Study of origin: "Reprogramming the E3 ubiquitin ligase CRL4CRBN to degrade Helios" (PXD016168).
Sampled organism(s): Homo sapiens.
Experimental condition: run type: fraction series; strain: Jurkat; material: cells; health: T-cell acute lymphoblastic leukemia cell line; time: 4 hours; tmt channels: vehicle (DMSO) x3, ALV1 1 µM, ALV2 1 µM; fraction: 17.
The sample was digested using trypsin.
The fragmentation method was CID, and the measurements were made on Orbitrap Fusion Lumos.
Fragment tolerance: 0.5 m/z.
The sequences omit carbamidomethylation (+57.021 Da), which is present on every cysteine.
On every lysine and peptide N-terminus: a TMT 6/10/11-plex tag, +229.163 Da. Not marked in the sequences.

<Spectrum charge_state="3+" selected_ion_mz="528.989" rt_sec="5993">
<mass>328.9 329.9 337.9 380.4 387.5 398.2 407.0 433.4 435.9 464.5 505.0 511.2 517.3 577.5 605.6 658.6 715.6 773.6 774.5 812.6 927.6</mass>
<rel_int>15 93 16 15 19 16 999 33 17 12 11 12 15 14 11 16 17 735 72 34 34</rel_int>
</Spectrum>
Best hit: FVTPVPGPQGK (99%)
PTMs: only the fixed ones; Chemical formula: C69[13C]8H123N15[15N]2O18; Bonds covered: 5 of 10; Protein match: Zinc finger protein 609 (ZNF609, O15014); Order taken from the database: F1-T3, P4-V5, P8-Q9, G10-K11
Marked peaks:
433.4	y2
329.9	y4 2+
715.6	y5
812.6	y6
407.0	y6 2+
577.5	b3
773.6	b5
927.6	b7
774.5	b5 13C